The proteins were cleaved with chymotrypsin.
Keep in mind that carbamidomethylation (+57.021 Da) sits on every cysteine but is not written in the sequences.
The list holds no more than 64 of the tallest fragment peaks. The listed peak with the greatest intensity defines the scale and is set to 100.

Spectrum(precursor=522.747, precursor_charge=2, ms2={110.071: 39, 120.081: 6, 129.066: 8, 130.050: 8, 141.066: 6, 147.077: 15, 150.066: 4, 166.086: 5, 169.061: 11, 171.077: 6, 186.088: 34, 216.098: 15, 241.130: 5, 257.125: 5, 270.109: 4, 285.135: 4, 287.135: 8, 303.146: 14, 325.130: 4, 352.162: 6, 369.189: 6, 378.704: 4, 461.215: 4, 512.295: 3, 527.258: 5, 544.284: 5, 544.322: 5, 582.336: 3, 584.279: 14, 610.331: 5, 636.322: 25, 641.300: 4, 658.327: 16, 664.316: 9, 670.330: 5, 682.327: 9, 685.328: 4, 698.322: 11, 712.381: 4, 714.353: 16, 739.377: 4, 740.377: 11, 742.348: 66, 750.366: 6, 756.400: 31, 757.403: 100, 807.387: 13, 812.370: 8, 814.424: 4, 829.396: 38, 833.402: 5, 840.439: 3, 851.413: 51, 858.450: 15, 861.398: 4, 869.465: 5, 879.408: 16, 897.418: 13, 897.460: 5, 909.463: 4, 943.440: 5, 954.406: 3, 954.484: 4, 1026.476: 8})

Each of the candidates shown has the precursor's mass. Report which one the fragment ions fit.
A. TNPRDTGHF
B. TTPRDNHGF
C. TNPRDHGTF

The answer is A.

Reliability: firm
Ion assignments:
- imm H, 110.071
- imm F, 120.081
- y1, 166.086
- b2, 216.098
- y2-H2O, 285.135
- y2, 303.146
- PRD internal, 369.189
- y4, 461.215
- PRDTG internal, 527.258
- b5, 584.279
- PRDTGH internal, 664.316
- b6, 685.328
- a7, 714.353
- b7, 742.348
- y7-NH3, 812.370
- y7, 829.396
- a8, 851.413
- b8-H2O, 861.398
- b8, 879.408
- y8, 943.440